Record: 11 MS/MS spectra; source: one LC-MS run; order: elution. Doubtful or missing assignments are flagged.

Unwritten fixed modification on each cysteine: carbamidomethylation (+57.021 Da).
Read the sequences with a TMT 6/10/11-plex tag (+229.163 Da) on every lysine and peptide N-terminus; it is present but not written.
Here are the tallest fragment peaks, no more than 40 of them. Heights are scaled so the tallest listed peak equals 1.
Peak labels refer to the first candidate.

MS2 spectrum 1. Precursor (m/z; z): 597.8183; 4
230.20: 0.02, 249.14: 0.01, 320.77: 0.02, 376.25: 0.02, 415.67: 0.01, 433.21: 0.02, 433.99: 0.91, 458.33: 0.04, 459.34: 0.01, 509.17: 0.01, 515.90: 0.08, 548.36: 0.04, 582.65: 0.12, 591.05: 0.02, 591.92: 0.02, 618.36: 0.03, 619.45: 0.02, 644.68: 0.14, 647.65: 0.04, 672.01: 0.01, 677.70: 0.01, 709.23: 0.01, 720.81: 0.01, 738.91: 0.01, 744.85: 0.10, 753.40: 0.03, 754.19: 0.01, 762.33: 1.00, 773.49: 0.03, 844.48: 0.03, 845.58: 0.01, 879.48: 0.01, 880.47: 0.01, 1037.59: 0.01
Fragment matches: 618.36 y3 +LEK, 433.99 y5 2+ +PE[Cation:Na], 548.36 y7 2+ +ND, 644.68 y12 3+, 458.33 b2 +LD, 647.65 b7 2+, 762.33 b9 2+ +ND, 582.65 y10 3+ or b6 2+, 459.34 b2 M+1, 619.45 y3 M+1
Sequence: LDADKYENDPELEK, carrying a sodium ion in place of a proton (+21.982 Da) at an undetermined site - probable, 90%

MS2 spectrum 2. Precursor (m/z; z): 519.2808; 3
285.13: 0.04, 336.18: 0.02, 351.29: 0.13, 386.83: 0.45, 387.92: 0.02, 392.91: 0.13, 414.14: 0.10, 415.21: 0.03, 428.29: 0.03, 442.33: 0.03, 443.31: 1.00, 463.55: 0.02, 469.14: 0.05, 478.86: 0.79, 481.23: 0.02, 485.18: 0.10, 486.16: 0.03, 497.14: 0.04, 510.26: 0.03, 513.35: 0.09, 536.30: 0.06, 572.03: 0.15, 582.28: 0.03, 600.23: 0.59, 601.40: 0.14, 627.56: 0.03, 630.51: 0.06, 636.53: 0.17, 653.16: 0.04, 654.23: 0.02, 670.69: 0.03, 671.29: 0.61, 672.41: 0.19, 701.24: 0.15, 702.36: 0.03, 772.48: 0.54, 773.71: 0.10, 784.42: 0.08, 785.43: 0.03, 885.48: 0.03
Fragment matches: 414.14 y3 +E[Dehydrated]QR, 485.18 y4 +A, 600.23 y5 +D, 671.29 y6 +A, 784.42 y7 +I, 392.91 y7 2+, 428.29 y8 2+ +A, 701.24 b5, 351.29 b5 2+, 772.48 b6 +A, 386.83 b6 2+, 885.48 b7 +I, 443.31 b7 2+, 478.86 b8 2+ +A, 536.30 b9 2+ +D, 572.03 b10 2+ +A, 285.13 y2-H2O, 582.28 y5-H2O, 513.35 parent-H2O 3+, 415.21 y3 M+1, 486.16 y4 M+1, 601.40 y5 M+1, 672.41 y6 M+1, 702.36 b5 M+1, 785.43 y7 M+1
Sequence: ASLEAAIADAE[Dehydrated]QR - likely, 70%

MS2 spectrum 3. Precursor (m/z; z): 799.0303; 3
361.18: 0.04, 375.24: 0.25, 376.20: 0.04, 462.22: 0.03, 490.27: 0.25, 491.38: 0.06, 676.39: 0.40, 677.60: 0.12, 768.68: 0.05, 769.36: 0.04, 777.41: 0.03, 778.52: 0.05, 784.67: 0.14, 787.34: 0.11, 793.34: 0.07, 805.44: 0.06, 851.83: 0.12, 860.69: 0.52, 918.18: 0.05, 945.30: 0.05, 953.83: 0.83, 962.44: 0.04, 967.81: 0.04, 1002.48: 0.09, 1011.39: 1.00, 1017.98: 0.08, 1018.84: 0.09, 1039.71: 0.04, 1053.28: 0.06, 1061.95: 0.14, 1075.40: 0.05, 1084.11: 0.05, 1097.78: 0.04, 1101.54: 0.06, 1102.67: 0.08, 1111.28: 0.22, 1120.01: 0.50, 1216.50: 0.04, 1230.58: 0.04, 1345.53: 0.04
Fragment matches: 375.24 y3 +TVR, 490.27 y4 +D, 784.67 y14 2+, 860.69 y15 2+ +E[Cation:Na], 918.18 y16 2+ +D, 967.81 y17 2+ +V, 1017.98 y18 2+ +T, 361.18 b1 +M, 462.22 b2 +T, 676.39 b4 +VD, 787.34 b12 2+, 953.83 b15 2+ +SMD, 1011.39 b16 2+ +D, 1061.95 b17 2+ +T, 1111.28 b18 2+ +V, 805.44 y7-H2O, 851.83 y15-NH3 2+ or y15-H2O 2+, 793.34 parent-H2O 3+, 376.20 y3 M+1, 491.38 y4 M+1
Sequence: MTVDESGQLISCSMDDTVR + a sodium ion in place of a proton (+21.982 Da) (site open) - possible, 40%

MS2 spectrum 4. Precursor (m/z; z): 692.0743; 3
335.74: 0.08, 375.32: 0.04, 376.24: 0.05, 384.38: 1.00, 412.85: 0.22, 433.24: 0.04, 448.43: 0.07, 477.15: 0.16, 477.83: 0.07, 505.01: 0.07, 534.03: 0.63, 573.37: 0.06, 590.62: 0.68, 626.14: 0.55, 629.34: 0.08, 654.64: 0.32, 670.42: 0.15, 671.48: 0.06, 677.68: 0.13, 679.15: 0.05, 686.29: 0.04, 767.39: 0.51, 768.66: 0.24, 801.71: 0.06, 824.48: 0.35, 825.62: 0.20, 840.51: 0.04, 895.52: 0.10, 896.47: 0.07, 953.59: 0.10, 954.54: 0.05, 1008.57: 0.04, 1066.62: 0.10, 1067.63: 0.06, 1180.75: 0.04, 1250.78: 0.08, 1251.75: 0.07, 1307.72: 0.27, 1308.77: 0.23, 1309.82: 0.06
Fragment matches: 376.24 y1 +K, 433.24 y2 +G, 573.37 y4 +GT[Dehydrated], 670.42 y5 +P, 335.74 y5 2+, 767.39 y6 +P, 384.38 y6 2+, 824.48 y7 +G, 412.85 y7 2+, 895.52 y8 +A, 448.43 y8 2+, 1008.57 y9 +I, 505.01 y9 2+, 629.34 b4, 840.51 b6 +PN, 953.59 b7 +I, 1066.62 b8 +I, 534.03 b8 2+, 590.62 b9 2+ +I, 1250.78 b10 +A, 626.14 b10 2+, 1307.72 b11 +G, 654.64 b11 2+, 686.29 parent-H2O 3+, 671.48 y5 M+1, 825.62 y7 M+1, 896.47 y8 M+1, 954.54 b7 M+1, 1067.63 b8 M+1, 1251.75 b10 M+1, 1308.77 b11 M+1
Sequence: EGNVPNIIIAGPPGT[Dehydrated]GK - probable, 90%
Calculated mass: 2073.1988 Da | Order not fixed by the main ion series: E1-V4, P5-N6, G14-T15

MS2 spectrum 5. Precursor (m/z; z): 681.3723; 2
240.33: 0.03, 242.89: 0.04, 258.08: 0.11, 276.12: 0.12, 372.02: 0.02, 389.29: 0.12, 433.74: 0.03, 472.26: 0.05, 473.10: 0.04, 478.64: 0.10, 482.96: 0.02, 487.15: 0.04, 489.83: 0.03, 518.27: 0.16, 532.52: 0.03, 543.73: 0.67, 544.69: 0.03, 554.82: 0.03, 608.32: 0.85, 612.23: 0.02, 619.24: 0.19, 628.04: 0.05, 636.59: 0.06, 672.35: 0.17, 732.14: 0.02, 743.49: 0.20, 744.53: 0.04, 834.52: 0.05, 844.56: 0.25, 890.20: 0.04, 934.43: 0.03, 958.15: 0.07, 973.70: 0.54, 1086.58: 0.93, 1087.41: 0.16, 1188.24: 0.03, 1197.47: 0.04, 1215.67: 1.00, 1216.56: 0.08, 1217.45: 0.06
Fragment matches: 276.12 y2 +EQ, 389.29 y3 +L, 518.27 y4 +E, 619.24 y5 +T, 472.26 b2 +LE, 743.49 b5 +SAL, 844.56 b6 +T, 973.70 b7 +E, 1086.58 b8 +L, 1215.67 b9 +E, 258.08 y2-H2O, 612.23 b4-H2O, 672.35 parent-H2O 2+, 744.53 b5 M+1, 1087.41 b8 M+1, 1216.56 b9 M+1
Sequence: LESALTELEQ - confident, 99%
Calculated mass: 1360.7289 Da | Peptide ends: one end was not made by the enzyme | Order not fixed by the main ion series: L1-E2, S3-L5

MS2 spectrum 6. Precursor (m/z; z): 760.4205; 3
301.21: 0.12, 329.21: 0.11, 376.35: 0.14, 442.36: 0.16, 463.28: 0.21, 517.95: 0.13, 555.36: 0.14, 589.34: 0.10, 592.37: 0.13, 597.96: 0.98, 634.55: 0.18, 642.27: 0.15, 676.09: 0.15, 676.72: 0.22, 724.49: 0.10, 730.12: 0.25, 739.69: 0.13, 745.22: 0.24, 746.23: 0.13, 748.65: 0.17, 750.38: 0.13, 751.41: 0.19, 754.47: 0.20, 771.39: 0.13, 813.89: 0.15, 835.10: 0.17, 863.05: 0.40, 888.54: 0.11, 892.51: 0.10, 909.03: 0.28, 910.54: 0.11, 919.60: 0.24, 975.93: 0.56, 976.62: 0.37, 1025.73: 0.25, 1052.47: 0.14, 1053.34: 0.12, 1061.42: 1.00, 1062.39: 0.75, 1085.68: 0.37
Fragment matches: none made
Sequence: none found

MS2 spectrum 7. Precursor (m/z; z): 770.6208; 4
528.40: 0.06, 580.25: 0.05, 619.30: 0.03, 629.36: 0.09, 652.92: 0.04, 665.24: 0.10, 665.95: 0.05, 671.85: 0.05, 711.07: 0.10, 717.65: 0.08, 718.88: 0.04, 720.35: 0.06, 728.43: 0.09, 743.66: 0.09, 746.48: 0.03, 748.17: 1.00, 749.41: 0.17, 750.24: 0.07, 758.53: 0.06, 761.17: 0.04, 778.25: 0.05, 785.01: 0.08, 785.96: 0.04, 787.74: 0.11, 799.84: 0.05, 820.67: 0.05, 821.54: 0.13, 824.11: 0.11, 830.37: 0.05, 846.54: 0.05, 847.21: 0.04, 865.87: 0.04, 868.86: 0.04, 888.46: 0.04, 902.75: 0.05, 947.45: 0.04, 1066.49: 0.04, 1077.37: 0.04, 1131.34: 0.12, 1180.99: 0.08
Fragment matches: 619.30 y3 +CT[Dehydrated]K, 720.35 y4 +T, 830.37 y12 2+, 824.11 b12 2+, 888.46 b13 2+ +E, 1131.34 b17 2+, 821.54 y12-H2O 2+
Sequence: ICMDSPIDCVLLECGHMVTCT[Dehydrated]K - unlikely, 30%; alternatively ICMDSPIDCVLLECGHMVT[Dehydrated]CTK - unlikely, 10%
The peaks do not settle the modification site.

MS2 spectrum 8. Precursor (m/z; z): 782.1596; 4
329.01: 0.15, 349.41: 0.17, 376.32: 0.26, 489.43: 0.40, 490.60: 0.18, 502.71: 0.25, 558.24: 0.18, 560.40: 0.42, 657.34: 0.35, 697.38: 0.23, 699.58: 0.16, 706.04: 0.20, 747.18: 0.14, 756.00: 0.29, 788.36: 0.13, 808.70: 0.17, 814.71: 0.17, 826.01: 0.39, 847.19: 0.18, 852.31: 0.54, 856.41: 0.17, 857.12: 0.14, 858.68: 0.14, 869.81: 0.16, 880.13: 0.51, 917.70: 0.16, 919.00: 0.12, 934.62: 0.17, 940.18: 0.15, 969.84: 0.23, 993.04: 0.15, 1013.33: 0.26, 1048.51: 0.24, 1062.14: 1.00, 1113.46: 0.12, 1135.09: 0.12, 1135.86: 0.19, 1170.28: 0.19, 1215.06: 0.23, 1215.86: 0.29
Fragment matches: 376.32 y1 +K, 489.43 y2 +I, 560.40 y3 +A, 697.38 y4 +H, 349.41 y4 2+, 502.71 y6 2+ +FC, 858.68 y12 2+, 969.84 y14 2+ +AE[Cation:Na], 1048.51 y16 2+ +AS, 699.58 y16 3+, 1113.46 y17 2+ +E, 558.24 b3 +SQI, 657.34 b4 +V, 788.36 b5 +M, 706.04 b11 2+, 940.18 b15 2+, 1135.09 b18 2+ +QDF, 1215.06 b19 2+ +C, 857.12 y20 3+ or y5
Sequence: SQIVMLEASAENILQQDFCHAIK + a sodium ion in place of a proton (+21.982 Da) (site open) - probable, 90%

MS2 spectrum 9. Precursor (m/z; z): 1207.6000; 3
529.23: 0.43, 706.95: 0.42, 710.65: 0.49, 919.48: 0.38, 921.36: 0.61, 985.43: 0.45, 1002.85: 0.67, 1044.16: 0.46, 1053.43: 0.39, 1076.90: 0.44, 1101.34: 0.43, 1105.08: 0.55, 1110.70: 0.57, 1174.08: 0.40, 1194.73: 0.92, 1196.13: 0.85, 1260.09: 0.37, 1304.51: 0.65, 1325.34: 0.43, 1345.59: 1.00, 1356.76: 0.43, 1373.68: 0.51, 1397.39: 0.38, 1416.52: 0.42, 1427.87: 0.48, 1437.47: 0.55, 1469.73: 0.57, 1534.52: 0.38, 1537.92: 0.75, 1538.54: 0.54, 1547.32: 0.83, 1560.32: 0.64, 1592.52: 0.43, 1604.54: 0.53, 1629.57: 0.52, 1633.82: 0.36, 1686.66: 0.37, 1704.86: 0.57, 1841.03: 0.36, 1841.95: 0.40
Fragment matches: 1053.43 y9, 706.95 y14 2+, 1469.73 y15 +G, 1841.03 y18 +HSF, 921.36 y18 2+, 1044.16 y20 2+ +VF, 1174.08 y22 2+ +FL, 1604.54 y30 2+, 529.23 b3 +LAD, 919.48 b6 +Q[Deamidated]CT, 1633.82 b13, 1002.85 b16 2+ +FHS, 1076.90 b17 2+ +F, 1105.08 b18 2+ +G, 1437.47 b26 2+, 1841.95 y18 M+1
Sequence: LADQ[Deamidated]CTGLQGFLVFHSFGGGTGSGFTSLLMER - unlikely, 30%; alternatively LADQCTGLQGFLVFHSFGGGTGSGFTSLLMER via the M+1 peak - unlikely, 25%; alternatively LADQCTGLQ[Deamidated]GFLVFHSFGGGTGSGFTSLLMER - unlikely, 15%

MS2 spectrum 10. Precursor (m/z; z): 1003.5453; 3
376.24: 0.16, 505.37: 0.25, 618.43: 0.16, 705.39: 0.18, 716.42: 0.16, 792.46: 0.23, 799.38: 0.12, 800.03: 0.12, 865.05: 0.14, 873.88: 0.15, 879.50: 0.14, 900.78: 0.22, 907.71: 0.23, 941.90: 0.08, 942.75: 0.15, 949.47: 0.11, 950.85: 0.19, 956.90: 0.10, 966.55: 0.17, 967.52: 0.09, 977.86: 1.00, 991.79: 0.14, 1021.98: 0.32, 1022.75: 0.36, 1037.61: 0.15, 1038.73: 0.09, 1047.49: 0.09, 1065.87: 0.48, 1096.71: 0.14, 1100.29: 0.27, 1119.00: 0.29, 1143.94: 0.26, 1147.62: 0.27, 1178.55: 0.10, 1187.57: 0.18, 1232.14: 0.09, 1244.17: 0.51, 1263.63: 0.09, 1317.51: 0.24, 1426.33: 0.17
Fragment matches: 376.24 y1 +K, 1096.71 y8, 873.88 y14 2+, 1147.62 y19 2+, 716.42 b4, 1047.49 b7 +SLM, 1263.63 b9 +TD, 907.71 b14 2+, 956.90 b15 2+ +V, 1119.00 b18 2+ +PIL, 1232.14 b20 2+ +IL
Sequence: EELDSLMTDETIANVPILILGNK plus a sodium ion in place of a proton (+21.982 Da), site not determined - possible, 40%

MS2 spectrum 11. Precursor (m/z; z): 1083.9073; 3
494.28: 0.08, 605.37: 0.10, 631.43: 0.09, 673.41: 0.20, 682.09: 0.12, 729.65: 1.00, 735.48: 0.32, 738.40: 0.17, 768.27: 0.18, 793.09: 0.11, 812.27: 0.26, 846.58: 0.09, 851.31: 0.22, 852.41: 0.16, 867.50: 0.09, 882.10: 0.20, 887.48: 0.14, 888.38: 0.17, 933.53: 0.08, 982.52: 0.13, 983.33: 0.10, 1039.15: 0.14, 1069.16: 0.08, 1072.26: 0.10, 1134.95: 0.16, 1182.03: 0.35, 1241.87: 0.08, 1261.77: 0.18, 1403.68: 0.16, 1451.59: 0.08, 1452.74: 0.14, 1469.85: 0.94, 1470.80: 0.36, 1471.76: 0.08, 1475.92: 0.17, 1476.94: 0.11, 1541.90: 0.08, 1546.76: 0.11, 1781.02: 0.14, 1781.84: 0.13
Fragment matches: 605.37 y3 +NN[Deamidated]K, 867.50 y5 +VY, 982.52 y6 +D, 1469.85 y10, 735.48 y10 2+, 888.38 y13 2+ +FSA, 1403.68 y23 2+, 1261.77 b10, 631.43 b10 2+, 682.09 b11 2+ +T, 1475.92 b12 +I, 738.40 b12 2+, 812.27 b13 2+ +F, 1781.02 b15 +SA, 1134.95 b19 2+, 1241.87 b21 2+ +DV, 1451.59 y10-H2O, 1452.74 y10-NH3, 729.65 b12-H2O 2+, 846.58 b14-H2O 2+, 882.10 b15-H2O 2+, 1069.16 b18-H2O 2+, 983.33 y6 M+1, 1470.80 y10 M+1, 1476.94 b12 M+1, 1781.84 b15 M+1
Sequence: SQTTGFPSLITIFSAPNYLDVYNN[Deamidated]K - possible, 45%; alternatively SQTTGFPSLITIFSAPNYLDVYN[Deamidated]NK - possible, 45%
The peaks do not settle the modification site.

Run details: The sample was prepared from Homo sapiens. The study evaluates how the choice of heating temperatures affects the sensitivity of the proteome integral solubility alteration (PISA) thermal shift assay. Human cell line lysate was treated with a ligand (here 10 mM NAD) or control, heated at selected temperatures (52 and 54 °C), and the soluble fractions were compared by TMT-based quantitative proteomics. For digestion, trypsin was used. For these measurements the instrument was Orbitrap Fusion and fragmentation was done by CID. The fragment scans are low resolution (about ±0.5 m/z).